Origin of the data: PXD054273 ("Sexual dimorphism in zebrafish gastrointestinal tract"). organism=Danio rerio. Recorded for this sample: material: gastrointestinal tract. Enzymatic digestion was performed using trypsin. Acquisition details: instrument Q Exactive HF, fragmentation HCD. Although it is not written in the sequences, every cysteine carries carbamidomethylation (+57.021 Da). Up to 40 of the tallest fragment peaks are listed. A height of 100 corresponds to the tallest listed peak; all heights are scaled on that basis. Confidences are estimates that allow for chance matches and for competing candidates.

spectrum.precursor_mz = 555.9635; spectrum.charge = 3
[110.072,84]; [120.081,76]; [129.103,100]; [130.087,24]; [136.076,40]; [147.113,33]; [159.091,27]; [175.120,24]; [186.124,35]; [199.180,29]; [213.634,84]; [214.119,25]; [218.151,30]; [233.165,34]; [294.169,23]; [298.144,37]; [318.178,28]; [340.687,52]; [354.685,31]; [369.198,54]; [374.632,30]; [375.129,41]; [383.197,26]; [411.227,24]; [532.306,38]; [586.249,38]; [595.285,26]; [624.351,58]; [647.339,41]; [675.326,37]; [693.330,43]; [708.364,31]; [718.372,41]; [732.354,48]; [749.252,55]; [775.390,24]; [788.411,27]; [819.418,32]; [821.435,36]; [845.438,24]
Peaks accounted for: -
Sequence: unknown